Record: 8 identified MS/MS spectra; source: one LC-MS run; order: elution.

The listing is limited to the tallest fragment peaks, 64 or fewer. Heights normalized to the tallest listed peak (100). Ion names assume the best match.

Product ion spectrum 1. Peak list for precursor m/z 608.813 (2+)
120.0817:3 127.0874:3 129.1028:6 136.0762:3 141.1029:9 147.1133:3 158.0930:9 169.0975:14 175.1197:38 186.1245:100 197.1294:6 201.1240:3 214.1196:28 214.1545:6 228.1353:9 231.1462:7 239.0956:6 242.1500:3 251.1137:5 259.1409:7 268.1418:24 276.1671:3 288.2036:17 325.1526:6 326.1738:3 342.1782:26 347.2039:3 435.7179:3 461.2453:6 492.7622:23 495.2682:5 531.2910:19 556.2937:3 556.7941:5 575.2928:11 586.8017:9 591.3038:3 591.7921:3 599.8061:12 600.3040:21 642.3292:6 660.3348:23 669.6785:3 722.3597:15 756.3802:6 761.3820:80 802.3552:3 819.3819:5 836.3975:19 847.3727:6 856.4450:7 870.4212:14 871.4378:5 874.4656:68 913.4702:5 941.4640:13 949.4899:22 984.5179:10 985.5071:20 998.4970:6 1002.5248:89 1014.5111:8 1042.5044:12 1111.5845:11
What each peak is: 175.1197: y1; 288.2036: y2; 531.2910: y4; 660.3348: y5; 761.3820: y6; 874.4656: y7; 1002.5248: y8; 214.1196: b2; 342.1782: b3; 158.0930: y1-NH3; 642.3292: y5-H2O; 984.5179: y8-H2O; 985.5071: y8-NH3; 492.7622: y8-H2O++; 325.1526: b3-NH3; 186.1245: a2; 599.8061: p-NH3++; 214.1545: int(QL-CO); 228.1353: int(VQ); 242.1500: int(QL); 600.3040: p-NH3++ iso1
Proposed sequence: NVQLTENEIR at M+1
Reliability: good
Close rivals: none found
Intensity explained: 66%
Neutral mass: 1215.611 Da (M+1 peak)

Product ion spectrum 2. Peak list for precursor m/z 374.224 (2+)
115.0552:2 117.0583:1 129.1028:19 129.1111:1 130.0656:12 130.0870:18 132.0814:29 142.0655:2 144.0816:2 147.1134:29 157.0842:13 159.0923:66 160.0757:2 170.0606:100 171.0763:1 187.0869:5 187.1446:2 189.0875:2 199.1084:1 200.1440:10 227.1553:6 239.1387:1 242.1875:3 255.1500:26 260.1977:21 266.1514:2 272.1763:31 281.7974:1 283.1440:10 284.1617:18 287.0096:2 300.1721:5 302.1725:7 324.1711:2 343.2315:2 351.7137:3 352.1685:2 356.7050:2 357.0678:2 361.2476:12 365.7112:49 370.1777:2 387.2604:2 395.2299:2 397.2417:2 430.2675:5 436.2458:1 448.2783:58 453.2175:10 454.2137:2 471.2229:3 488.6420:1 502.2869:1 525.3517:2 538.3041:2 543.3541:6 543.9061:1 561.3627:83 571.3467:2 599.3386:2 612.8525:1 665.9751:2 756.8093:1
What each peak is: 147.1134: y1; 260.1977: y2; 361.2476: y3; 448.2783: y4; 561.3627: y5; 300.1721: b2; 129.1028: y1-H2O; 130.0870: y1-NH3; 242.1875: y2-H2O; 343.2315: y3-H2O; 430.2675: y4-H2O; 543.3541: y5-H2O; 272.1763: a2; 365.7112: p-NH3++; 171.0763: int(ST-H2O); 189.0875: int(ST); 284.1617: int(LST-H2O); 302.1725: int(LST); 159.0923: imm(W)
Proposed sequence: WLSTLK
Reliability: good
Close rivals: WISTLK (speculative)
I/L variants: identical fragment masses.
Intensity explained: 61%
Neutral mass: 746.433 Da

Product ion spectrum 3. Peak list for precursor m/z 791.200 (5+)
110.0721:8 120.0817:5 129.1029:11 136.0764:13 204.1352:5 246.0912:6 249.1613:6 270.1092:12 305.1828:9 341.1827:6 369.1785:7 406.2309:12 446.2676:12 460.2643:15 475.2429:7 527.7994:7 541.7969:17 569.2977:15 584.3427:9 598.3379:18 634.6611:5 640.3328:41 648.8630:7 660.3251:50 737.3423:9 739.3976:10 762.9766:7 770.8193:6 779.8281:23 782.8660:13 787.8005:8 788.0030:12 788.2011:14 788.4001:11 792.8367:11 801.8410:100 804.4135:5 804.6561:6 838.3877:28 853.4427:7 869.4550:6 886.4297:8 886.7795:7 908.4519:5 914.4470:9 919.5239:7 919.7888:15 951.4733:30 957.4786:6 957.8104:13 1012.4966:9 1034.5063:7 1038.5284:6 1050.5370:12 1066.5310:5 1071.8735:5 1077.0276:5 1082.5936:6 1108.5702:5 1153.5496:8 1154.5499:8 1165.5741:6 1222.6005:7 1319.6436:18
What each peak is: 204.1352: y2; 305.1828: y3; 406.2309: y4; 569.2977: y5; 640.3328: y6; 739.3976: y7; 853.4427: y8; 1038.5284: y10; 1153.5496: y11; 919.7888: y24+++; 957.4786: y25+++; 919.5239: b8; 460.2643: b8++; 1082.5936: b9; 541.7969: b9++; 598.3379: b10++; 648.8630: b11++; 634.6611: b16+++; 1108.5702: b18++; 1071.8735: b27+++; 129.1029: y1-H2O; 475.2429: y9-H2O++; 1319.6436: y23-H2O++; 584.3427: b5-H2O; 787.8005: p-NH3^5; 110.0721: imm(H); 120.0817: imm(F); 136.0764: imm(Y); 788.0030: p-NH3^5 iso1; 788.2011: p-NH3^5 iso2; 788.4001: p-NH3^5 iso3; 957.8104: y25+++ iso1; 1154.5499: y11 iso1
Proposed sequence: LGKRM(+15.99)GFLYLTFYGHTWQVQDKIDANNVAYTTGK
Reliability: good
Close rivals: none found
Intensity explained: 45%
Neutral mass: 3950.964 Da

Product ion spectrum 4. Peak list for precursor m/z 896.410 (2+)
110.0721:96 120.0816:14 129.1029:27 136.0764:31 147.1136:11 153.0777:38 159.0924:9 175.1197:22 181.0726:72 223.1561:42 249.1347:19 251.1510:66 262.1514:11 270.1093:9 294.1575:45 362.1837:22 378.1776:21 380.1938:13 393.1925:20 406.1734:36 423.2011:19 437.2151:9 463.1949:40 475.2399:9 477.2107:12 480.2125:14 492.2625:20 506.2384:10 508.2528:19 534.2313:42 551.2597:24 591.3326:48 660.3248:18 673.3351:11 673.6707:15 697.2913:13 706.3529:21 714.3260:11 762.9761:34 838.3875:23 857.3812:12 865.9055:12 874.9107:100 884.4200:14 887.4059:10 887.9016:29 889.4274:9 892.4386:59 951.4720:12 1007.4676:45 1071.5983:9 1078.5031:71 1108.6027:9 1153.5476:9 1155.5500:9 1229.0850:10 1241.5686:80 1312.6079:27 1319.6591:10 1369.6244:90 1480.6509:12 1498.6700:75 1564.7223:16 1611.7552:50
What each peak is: 175.1197: y1; 262.1514: y2; 393.1925: y3; 492.2625: y4; 591.3326: y5; 706.3529: y6; 892.4386: y7; 1007.4676: y8; 1078.5031: y9; 1241.5686: y10; 1312.6079: y11; 1369.6244: y12; 1498.6700: y13; 1611.7552: y14; 181.0726: b1; 294.1575: b2; 423.2011: b3; 551.2597: b5; 714.3260: b6; 475.2399: y4-NH3; 1480.6509: y13-H2O; 153.0777: a1; 887.4059: p-H2O++; 887.9016: p-NH3++; 110.0721: imm(H); 136.0764: imm(Y); 159.0924: imm(W)
Proposed sequence: (+43.01)-HLEGAYADWDVVMSR
Reliability: firm
Close rivals: none found
Intensity explained: 57%
Neutral mass: 1790.805 Da

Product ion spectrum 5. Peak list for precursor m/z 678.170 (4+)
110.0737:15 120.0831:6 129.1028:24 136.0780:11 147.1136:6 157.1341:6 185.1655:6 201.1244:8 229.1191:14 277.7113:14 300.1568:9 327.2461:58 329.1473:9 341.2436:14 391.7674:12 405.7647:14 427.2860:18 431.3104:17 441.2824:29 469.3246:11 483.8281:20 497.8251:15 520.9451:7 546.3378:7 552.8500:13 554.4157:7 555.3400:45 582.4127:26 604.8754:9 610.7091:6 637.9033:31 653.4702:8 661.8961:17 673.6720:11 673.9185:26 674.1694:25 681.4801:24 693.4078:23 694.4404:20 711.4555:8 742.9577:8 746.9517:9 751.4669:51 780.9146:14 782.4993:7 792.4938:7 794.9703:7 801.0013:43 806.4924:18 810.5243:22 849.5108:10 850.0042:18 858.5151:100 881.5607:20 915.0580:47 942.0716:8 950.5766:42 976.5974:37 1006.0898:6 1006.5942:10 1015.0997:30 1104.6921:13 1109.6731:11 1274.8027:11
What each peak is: 147.1136: y1; 431.3104: y3; 546.3378: y4; 693.4078: y5; 806.4924: y6; 976.5974: y8; 1104.6921: y9; 552.8500: y9++; 1274.8027: y11; 637.9033: y11++; 694.4404: y12++; 751.4669: y13++; 801.0013: y14++; 858.5151: y15++; 915.0580: y16++; 950.5766: y17++; 1015.0997: y18++; 469.3246: b4; 582.4127: b5; 681.4801: b6; 341.2436: b6++; 810.5243: b7; 405.7647: b7++; 881.5607: b8; 441.2824: b8++; 497.8251: b9++; 1109.6731: b10; 555.3400: b10++; 604.8754: b11++; 661.8961: b12++; 746.9517: b14++; 129.1028: y1-H2O; 742.9577: y13-NH3++; 849.5108: y15-H2O++; 850.0042: y15-NH3++; 942.0716: y17-NH3++; 1006.0898: y18-H2O++; 1006.5942: y18-NH3++; 794.9703: b15-NH3++; 554.4157: a5; 673.6720: p-H2O++++; 673.9185: p-NH3++++; 201.1244: int(VE-CO); 229.1191: int(VE); 300.1568: int(VEA); 329.1473: int(DVN); 120.0831: imm(F); 674.1694: p-NH3++++ iso1
Proposed sequence: ARKLLVEALDVNIGIKGLIFDRKK
Reliability: firm
Close rivals: none found
Intensity explained: 82%
Neutral mass: 2708.651 Da

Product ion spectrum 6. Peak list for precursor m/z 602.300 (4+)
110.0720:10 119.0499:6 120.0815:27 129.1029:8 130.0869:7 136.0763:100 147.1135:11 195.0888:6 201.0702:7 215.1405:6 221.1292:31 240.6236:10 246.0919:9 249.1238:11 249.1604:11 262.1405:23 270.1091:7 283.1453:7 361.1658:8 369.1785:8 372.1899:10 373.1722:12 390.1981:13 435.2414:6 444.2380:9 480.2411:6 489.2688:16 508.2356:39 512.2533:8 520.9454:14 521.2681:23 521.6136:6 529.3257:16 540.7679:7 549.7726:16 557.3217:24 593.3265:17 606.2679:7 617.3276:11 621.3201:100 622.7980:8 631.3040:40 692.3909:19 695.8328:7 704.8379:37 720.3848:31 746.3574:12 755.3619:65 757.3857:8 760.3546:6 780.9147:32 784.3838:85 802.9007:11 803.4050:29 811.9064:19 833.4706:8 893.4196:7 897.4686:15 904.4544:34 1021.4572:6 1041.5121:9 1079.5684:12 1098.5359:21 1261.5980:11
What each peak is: 147.1135: y1; 262.1405: y2; 390.1981: y3; 489.2688: y4; 617.3276: y5; 803.4050: y6; 904.4544: y7; 1041.5121: y8; 1098.5359: y9; 549.7726: y9++; 1261.5980: y10; 631.3040: y10++; 704.8379: y11++; 755.3619: y12++; 811.9064: y13++; 361.1658: b3; 508.2356: b4; 621.3201: b5; 784.3838: b6; 897.4686: b7; 129.1029: y1-H2O; 130.0869: y1-NH3; 372.1899: y3-H2O; 373.1722: y3-NH3; 512.2533: y8-H2O++; 540.7679: y9-H2O++; 695.8328: y11-H2O++; 746.3574: y12-H2O++; 802.9007: y13-H2O++; 444.2380: b4-CH4SO; 557.3217: b5-CH4SO; 720.3848: b6-CH4SO; 833.4706: b7-CH4SO; 480.2411: a4; 593.3265: a5; 195.0888: int(GH); 215.1405: int(LT); 221.1292: int(TF-CO); 249.1238: int(TF); 110.0720: imm(H); 120.0815: imm(F); 136.0763: imm(Y)
Proposed sequence: RM(+15.99)GFLYLTFYGHTWQVQDK
Reliability: firm
Close rivals: none found
Intensity explained: 80%
Neutral mass: 2405.171 Da

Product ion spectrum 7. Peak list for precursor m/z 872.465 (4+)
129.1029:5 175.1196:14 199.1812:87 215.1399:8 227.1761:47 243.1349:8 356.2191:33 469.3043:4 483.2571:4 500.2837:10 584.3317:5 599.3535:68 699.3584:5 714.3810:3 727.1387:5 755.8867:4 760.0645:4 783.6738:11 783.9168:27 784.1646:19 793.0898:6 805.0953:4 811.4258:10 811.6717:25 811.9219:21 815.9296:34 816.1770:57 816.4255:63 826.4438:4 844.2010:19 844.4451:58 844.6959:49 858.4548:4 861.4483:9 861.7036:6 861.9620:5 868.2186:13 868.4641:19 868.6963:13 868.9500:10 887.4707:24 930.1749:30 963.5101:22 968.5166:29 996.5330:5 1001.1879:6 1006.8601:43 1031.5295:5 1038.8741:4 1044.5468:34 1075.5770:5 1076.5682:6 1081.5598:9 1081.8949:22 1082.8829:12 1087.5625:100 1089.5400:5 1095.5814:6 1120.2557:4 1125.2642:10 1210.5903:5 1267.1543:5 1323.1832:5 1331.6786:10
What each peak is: 175.1196: y1; 500.2837: y4; 599.3535: y5; 714.3810: y6; 861.4483: y7; 1075.5770: y9; 483.2571: y12+++; 868.4641: y22+++; 887.4707: y23+++; 930.1749: y24+++; 968.5166: y25+++; 1006.8601: y26+++; 1044.5468: y27+++; 1087.5625: y28+++; 815.9296: y28++++; 1125.2642: y29+++; 844.2010: y29++++; 227.1761: b2; 356.2191: b3; 469.3043: b4; 584.3317: b5; 699.3584: b6; 963.5101: b25+++; 996.5330: b26+++; 199.1812: a2; 868.2186: p-NH3++++; 215.1399: int(TI); 243.1349: int(IE); 816.1770: y28++++ iso1; 816.4255: y28++++ iso2; 844.4451: y29++++ iso1; 844.6959: y29++++ iso2
Proposed sequence: IIELDDKGQVVRINFNNATRDTIFDVPVER
Reliability: firm
Close rivals: none found
Intensity explained: 76%
Neutral mass: 3485.831 Da

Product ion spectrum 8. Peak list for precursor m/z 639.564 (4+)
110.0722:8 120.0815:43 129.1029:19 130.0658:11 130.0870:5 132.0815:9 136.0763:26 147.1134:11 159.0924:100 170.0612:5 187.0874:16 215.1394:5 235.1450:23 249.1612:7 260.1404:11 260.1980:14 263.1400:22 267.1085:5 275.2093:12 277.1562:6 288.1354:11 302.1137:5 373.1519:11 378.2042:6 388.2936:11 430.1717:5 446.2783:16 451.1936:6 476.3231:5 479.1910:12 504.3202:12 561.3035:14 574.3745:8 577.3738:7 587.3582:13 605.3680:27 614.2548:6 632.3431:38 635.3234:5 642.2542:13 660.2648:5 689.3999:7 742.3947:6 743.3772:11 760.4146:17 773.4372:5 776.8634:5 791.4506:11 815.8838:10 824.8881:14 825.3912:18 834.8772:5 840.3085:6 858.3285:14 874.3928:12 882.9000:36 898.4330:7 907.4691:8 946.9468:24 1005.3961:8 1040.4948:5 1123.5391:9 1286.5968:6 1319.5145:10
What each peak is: 147.1134: y1; 260.1980: y2; 446.2783: y3; 561.3035: y4; 632.3431: y5; 907.4691: y7; 1123.5391: y9; 1286.5968: y10; 776.8634: y12++; 882.9000: y14++; 504.3202: b4; 605.3680: b5; 791.4506: b6; 635.3234: b10++; 824.8881: b13++; 898.4330: b14++; 129.1029: y1-H2O; 130.0870: y1-NH3; 742.3947: y6-H2O; 743.3772: y6-NH3; 874.3928: y14-NH3++; 587.3582: b5-H2O; 773.4372: b6-H2O; 815.8838: b13-H2O++; 476.3231: a4; 577.3738: a5; 215.1394: int(IT); 235.1450: int(VY-CO); 249.1612: int(YI-CO); 260.1404: int(TW-CO); 263.1400: int(VY); 267.1085: int(EH); 277.1562: int(YI); 288.1354: int(TW); 302.1137: int(DW); 373.1519: int(ADW); 378.2042: int(YIT); 430.1717: int(EHY); 479.1910: int(PDEH); 642.2542: int(PDEHY); 110.0722: imm(H); 120.0815: imm(F); 136.0763: imm(Y); 159.0924: imm(W); 825.3912: b13++ iso1
Proposed sequence: KVYITWPDEHYSEFQADWLK
Reliability: firm
Close rivals: none found
Intensity explained: 78%
Neutral mass: 2554.227 Da

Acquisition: The material is from Homo sapiens. Enzyme used for proteolysis: trypsin. Peptides were fragmented with HCD.